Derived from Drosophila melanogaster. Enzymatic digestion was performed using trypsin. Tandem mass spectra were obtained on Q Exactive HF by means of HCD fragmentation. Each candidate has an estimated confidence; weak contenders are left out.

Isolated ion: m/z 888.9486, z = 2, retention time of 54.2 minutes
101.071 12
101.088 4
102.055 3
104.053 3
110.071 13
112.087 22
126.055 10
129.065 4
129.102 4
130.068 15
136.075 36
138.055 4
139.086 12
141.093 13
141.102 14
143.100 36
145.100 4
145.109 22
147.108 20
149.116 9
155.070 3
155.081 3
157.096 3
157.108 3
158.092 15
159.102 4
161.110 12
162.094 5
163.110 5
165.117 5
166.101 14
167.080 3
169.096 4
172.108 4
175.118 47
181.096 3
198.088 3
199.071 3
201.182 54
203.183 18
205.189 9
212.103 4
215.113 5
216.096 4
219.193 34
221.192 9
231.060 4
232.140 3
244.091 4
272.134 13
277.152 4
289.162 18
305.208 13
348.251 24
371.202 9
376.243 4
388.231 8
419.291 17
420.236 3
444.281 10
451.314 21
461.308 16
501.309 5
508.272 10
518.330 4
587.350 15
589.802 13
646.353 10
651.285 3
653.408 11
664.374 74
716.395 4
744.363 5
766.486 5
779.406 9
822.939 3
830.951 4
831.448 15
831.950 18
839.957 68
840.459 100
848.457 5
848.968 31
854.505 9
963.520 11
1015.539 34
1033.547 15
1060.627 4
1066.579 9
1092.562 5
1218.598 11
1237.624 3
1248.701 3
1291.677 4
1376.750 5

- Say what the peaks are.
  175.118 → y1
232.140 → y2
289.162 → y3
388.231 → y4
501.309 → y5
664.374 → y6
779.406 → y7
963.520 → y9
1092.562 → y10
461.308 → b1
518.330 → b2
157.108 → y1-H2O
158.092 → y1-NH3
215.113 → y2-NH3
272.134 → y3-NH3
371.202 → y4-NH3
1218.598 → y12-H3PO4
587.350 → b3-H3PO4
716.395 → b4-H3PO4
1015.539 → b7-H3PO4
508.272 → b7-H3PO4^2+
589.802 → b8-H3PO4^2+
1291.677 → b9-H3PO4
646.353 → b9-H3PO4^2+
839.957 → precursor-H3PO4^2+
102.055 → immonium E
112.087 → immonium R-NH3
136.075 → immonium Y
840.459 → precursor-H3PO4^2+ isotope

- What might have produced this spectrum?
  {"(+304.21)-RGS(+79.97)EALDYLVGGR": "99%"}

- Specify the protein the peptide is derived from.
  Kin of rumpel, isoform D (kumpel, Q9VBK1), residues 151 to 163; number of other genes with the same peptide: 1.

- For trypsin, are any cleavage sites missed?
  Yes: after R1 (1 in all).